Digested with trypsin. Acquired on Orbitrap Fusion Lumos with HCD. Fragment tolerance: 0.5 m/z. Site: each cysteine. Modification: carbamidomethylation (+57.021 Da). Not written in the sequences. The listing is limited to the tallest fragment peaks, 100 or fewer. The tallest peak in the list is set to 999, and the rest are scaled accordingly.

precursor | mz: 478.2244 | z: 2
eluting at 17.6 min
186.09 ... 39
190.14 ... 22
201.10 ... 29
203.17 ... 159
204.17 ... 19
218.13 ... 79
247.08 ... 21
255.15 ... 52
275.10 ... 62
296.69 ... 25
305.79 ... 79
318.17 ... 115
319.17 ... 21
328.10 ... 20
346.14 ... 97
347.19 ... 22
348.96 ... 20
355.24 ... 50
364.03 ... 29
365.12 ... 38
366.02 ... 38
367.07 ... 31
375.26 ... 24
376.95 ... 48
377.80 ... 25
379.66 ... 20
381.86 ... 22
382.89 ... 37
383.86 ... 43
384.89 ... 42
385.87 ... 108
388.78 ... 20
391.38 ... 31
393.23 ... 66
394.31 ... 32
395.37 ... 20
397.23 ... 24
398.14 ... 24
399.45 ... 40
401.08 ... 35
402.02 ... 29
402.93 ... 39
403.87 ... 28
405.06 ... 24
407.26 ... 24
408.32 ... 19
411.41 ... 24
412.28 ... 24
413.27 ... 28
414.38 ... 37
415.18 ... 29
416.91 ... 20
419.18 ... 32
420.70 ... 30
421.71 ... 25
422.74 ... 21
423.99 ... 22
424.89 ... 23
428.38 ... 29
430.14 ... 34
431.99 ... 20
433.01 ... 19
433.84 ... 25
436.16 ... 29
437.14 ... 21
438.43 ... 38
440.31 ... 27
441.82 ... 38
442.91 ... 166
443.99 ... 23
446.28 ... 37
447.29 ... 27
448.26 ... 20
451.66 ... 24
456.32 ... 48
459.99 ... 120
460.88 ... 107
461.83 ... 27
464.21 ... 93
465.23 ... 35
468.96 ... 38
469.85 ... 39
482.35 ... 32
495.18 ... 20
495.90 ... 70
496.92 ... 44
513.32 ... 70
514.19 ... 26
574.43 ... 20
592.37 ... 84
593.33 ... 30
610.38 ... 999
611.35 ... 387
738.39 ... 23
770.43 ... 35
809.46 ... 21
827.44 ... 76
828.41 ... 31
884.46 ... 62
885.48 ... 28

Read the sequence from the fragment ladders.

Neutral precursor mass: 954.434 Da, from m/z 478.2244 at charge 2+.

y ions, from the C-terminus, starting at water plus a proton (19.018):
y2 218.13: +199.11 = a gap consistent with A + K/Q
y3 355.24: +137.11 = H
y4 456.32: +101.08 = T
y5 513.32: +57.00 = G
y6 610.38: +97.06 = P
y7 770.43: +160.05 = C(+57.02)
y8 827.44: +57.01 = G
y9 884.46: +57.02 = G
Step from the last y ion to MH+: 70.98 = A

b ladder, starting at 1.007 for a proton, read from the N-terminus:
b(n) 186.09: +185.08 = a gap consistent with A + N, or G + K/Q
b(n) 346.14: +160.05 = C(+57.02)
b(n) 738.39: +392.25 = unidentified residues
MH+ minus water minus the last b ion: 199.04 = a gap consistent with A + K/Q

That gives AGGCPGTH<gap 199.11>; these steps do not settle the rest.

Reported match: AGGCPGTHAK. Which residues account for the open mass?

AK weighs 199.132, for the gap of 199.11.
Whole peptide: calculated 954.434 Da, measured 954.434.

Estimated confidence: 0.99
Assigned peaks:
mz,ion
218.13,y2
355.24,y3
456.32,y4
513.32,y5
610.38,y6
770.43,y7
385.87,y7 2+
827.44,y8
884.46,y9
442.91,y9 2+
186.09,b3
346.14,b4
738.39,b8
592.37,y6-H2O
328.10,b4-H2O
318.17,a4
514.19,y5 M+1
611.35,y6 M+1
828.41,y8 M+1
885.48,y9 M+1